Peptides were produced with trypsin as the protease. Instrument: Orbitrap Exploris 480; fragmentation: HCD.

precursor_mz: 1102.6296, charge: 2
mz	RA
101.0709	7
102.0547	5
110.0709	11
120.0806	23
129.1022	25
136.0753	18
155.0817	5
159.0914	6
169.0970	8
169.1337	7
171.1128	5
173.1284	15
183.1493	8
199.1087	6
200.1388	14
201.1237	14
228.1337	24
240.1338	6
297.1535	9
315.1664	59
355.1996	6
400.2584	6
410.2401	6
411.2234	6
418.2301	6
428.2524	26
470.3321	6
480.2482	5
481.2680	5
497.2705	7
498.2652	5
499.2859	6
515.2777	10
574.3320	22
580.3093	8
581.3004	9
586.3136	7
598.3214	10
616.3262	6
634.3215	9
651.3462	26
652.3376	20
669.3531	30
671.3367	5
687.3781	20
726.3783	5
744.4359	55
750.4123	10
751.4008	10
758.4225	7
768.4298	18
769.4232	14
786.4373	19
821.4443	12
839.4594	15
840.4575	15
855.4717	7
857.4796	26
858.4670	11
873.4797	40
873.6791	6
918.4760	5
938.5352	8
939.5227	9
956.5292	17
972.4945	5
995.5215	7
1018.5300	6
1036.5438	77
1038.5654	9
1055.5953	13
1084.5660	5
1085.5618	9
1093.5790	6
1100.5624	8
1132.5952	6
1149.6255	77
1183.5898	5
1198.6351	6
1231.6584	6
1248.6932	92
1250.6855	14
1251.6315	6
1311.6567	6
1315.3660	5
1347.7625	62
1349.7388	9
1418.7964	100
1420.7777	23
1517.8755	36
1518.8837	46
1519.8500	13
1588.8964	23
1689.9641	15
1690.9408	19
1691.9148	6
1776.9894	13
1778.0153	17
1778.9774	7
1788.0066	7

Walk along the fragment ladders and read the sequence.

The precursor appears at m/z 1102.6296 with charge 2+; its neutral mass is 2203.245 Da.

We read the y series from the C-terminus, starting from water plus a proton (19.018):
y? 418.2301: +399.2123 = residues not identified by this step
y? 574.3320: +156.1019 = R
y? 744.4359: +170.1039 = a gap consistent with A + V, or G + L/I
y? 873.4797: +129.0438 = E
y? 1036.5438: +163.0641 = Y
y? 1149.6255: +113.0817 = L/I
y? 1248.6932: +99.0677 = V
y? 1347.7625: +99.0693 = V
y? 1418.7964: +71.0339 = A
y? 1517.8755: +99.0791 = V
y? 1588.8964: +71.0209 = A
y? 1776.9894: +188.0930 = a gap consistent with S + T
From the last y ion to the intact peptide (MH+): 427.26 = residues not identified by this step

b ions, from the N-terminus, starting at a proton (1.007):
b2 201.1237: +200.1164 = a gap consistent with L/I + S, or T + V
b3 315.1664: +114.0427 = N
b4 428.2524: +113.0860 = L/I
b5 515.2777: +87.0253 = S
b6 616.3262: +101.0485 = T
b7 687.3781: +71.0519 = A
b8 786.4373: +99.0592 = V
b9 857.4796: +71.0423 = A
b10 956.5292: +99.0496 = V

Sequence with mass gaps: [200.1164]NLSTAVAVVLYE[170.1039]R[399.2123]. I and L are not distinguished.

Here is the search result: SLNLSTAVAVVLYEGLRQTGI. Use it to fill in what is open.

The gap of 200.1164 is SL, calculated 200.116.
The gap of 170.1039 is GL, calculated 170.106.
The gap of 399.2123 is QTGI, calculated 399.212.
The whole peptide comes to 2203.221 Da, against 2203.245 measured.

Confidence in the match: 90%
Interpreted peaks: 1418.7964 y13 | 1248.6932 y11 | 1036.5438 y9 | 1149.6255 y10 | 1347.7625 y12 | 315.1664 b3 | 744.4359 y7 | 1518.8837 y14 M+1 | 873.4797 y8 | 1517.8755 y14 | 669.3531 b7-H2O | 857.4796 b9 | 428.2524 b4 | 228.1337 int LN | 1588.8964 y15 | 574.3320 y5 | 687.3781 b7 | 786.4373 b8 | 136.0753 imm. Y | 768.4298 b8-H2O | 956.5292 b10 | 840.4575 b9-NH3 | 173.1284 a2 | 839.4594 b9-H2O | 1689.9641 y16 | 201.1237 b2 | 200.1388 int LN-CO | 1776.9894 y17 | 598.3214 b6-H2O | 515.2777 b5 | 939.5227 b10-NH3 | 297.1535 b3-H2O | 938.5352 b10-H2O | 101.0709 imm. Q | 497.2705 b5-H2O | 855.4717 y8-H2O | 616.3262 b6 | 1018.5300 y9-H2O | 1231.6584 y11-NH3 | 400.2584 a4 | 411.2234 b4-NH3 | 410.2401 b4-H2O | 1132.5952 y10-NH3 | 418.2301 y4 | 102.0547 imm. E | 171.1128 y2-H2O